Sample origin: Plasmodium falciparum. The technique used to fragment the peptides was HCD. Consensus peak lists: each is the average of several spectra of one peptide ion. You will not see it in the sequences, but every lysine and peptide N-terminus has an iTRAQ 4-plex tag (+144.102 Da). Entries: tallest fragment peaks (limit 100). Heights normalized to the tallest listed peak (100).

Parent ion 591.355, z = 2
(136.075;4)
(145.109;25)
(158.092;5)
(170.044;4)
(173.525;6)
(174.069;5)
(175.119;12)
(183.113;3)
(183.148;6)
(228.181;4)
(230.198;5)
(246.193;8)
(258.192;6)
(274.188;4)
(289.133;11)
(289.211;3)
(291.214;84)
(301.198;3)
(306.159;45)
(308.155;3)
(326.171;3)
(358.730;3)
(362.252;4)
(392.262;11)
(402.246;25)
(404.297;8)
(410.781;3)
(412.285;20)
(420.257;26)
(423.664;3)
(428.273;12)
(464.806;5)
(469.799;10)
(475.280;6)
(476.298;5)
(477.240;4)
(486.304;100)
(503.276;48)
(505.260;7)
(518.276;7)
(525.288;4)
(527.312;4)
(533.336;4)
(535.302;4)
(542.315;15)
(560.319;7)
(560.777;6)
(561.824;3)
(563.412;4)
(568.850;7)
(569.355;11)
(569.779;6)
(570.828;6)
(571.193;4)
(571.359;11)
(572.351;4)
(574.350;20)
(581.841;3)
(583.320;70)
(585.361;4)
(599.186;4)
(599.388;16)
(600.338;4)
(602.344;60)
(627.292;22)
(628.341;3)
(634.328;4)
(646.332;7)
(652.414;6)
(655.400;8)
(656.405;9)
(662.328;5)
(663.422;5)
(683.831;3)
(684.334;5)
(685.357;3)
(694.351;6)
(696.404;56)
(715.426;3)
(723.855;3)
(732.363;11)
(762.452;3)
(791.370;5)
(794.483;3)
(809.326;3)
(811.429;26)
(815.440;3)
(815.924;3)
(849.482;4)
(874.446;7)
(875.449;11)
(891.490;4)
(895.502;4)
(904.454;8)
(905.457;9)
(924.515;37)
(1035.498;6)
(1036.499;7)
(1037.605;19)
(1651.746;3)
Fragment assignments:
136.075  imm. Y
145.109  tag ion
230.198  a1
258.192  b1
274.188  y1-NH3
291.214  y1
402.246  y2-H2O
420.257  y2
486.304  b3
505.260  LDIY internal
583.320  y3
599.388  b4
696.404  y4
762.452  b5
811.429  y5
891.490  b6
924.515  y6
Interpretation: ILDIYEK (99%)
Formula: C50[13C]6H92N10[15N]2O15
Calculated monoisotopic mass: 1180.6947 Da
Matched intensity: 43%